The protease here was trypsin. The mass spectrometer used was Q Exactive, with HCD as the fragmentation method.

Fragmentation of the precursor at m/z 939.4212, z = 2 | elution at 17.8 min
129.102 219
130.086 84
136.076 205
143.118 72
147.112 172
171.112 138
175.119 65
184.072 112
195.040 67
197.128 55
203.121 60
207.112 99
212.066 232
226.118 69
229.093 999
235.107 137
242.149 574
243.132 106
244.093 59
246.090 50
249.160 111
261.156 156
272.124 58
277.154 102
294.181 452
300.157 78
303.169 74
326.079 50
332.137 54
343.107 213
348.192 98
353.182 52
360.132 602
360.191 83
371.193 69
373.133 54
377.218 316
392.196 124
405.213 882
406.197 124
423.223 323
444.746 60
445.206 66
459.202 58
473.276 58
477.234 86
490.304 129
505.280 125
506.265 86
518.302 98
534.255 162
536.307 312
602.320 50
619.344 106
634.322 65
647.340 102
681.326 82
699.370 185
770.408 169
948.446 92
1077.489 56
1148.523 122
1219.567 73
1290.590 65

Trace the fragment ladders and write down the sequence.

The precursor at m/z 939.4212 with charge 2+ has a neutral mass of 1876.828 Da.

y-ion series, C-terminus onward, starting at 19.018 (water plus a proton):
y1 147.112: +128.094 = K
y2 261.156: +114.044 = N
y3 392.196: +131.040 = M
y4 505.280: +113.084 = L/I
y5 634.322: +129.042 = E
y ion 948.446: +314.124 = a gap (could be Q + W, in either order)
y ion 1077.489: +129.043 = E
y ion 1148.523: +71.034 = A
y ion 1219.567: +71.044 = A
y ion 1290.590: +71.023 = A
Whole peptide (MH+) minus the last y ion: 587.25 = a gap (residues unknown)

b series, read from the N-terminus, beginning at a proton (1.007):
b2 229.093: +228.086 = a gap (could be M + P, or N + N, in either order)
b3 360.132: +131.039 = M
b4 459.202: +99.070 = V

The complement of y 1290.590 lies 129.05 from b 459.202: E

Combined: [gap 228.086]MVEAAAE[gap 314.124]ELMNK. These steps give only the mass of each gap. Mass does not tell L from I, so L stands for either.

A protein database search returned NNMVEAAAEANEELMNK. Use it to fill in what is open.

- NN: calculated 228.086, observed 228.086
- ANE: calculated 314.123, observed 314.124
The whole peptide comes to 1876.830 Da, against 1876.828 measured.

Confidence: 0.99
Peak assignments: [(129.102, "y1-H2O"), (130.086, "y1-NH3"), (147.112, "y1"), (212.066, "b2-NH3"), (229.093, "b2"), (261.156, "y2"), (272.124, "int EAA"), (300.157, "int VEA"), (332.137, "a3"), (343.107, "b3-NH3"), (360.132, "b3"), (371.193, "int VEAA"), (373.133, "int NEE"), (392.196, "y3"), (459.202, "b4"), (505.280, "y4"), (634.322, "y5"), (948.446, "y8"), (1077.489, "y9"), (1148.523, "y10"), (1219.567, "y11"), (1290.590, "y12")]